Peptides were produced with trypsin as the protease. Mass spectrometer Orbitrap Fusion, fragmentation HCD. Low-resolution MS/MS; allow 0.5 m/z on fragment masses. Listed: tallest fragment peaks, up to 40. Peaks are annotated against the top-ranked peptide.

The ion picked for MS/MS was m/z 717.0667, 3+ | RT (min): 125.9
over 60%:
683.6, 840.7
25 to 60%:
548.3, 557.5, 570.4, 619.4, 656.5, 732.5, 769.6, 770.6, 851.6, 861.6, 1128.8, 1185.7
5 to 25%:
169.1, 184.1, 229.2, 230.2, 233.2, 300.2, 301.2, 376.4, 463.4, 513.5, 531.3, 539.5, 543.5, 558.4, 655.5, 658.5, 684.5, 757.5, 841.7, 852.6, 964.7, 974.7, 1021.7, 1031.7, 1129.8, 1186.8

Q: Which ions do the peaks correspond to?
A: 548.3 y4, 619.4 y5, 732.5 y6, 861.6 y7, 974.7 y8, 1031.7 y9, 1128.8 y10, 1185.7 y11, 301.2 b1, 513.5 b3, 570.4 b4, 683.6 b5, 851.6 b7, 964.7 b8, 1021.7 b9, 531.3 y4-17, 655.5 a5, 684.5 b5 isotope, 852.6 b7 isotope, 1129.8 y10 isotope, 1186.8 y11 isotope

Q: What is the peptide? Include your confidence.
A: (tmt)-APDGLPALGPGLELAPFER
Confidence: 0.99
Alternatives: none found